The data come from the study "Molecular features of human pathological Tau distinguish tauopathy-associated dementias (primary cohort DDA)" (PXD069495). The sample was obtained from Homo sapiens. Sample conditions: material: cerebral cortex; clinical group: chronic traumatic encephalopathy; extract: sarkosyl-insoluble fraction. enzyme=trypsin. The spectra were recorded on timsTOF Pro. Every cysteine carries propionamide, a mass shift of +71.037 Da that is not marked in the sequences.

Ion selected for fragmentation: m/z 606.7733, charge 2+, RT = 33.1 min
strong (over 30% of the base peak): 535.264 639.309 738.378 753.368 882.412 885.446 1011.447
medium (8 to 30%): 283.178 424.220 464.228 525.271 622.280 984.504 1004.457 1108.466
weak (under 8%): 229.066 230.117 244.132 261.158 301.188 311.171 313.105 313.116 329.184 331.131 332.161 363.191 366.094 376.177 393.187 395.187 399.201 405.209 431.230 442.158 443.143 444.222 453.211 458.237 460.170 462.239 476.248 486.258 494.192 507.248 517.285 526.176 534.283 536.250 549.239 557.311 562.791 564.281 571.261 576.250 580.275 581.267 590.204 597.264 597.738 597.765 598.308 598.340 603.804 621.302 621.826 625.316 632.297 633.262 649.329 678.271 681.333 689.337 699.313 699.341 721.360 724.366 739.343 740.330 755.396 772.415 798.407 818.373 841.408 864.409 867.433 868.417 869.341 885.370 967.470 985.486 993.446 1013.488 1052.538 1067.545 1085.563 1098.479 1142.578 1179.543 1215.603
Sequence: NSEEFAAAMSR
P(correct): 99%
Modified residues: none | Chemical formula: C49H77N15O19S | Theoretical neutral mass: 1211.5241 Da | Error: +6.6 ppm | Explained intensity: 30% | Bonds covered: 7 of 10 | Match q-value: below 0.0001 | Taxon: Homo sapiens
Annotation:
mz,ion
313.116,b3-H2O
331.131,b3
393.187,y3
442.158,b4-H2O
443.143,b4-NH3
460.170,b4
464.228,y4
535.264,y5
590.204,b5-NH3
597.765,prec-H2O^2+
678.271,b6
753.368,y7
864.409,y8-H2O
882.412,y8
993.446,y9-H2O
1011.447,y9
1098.479,y10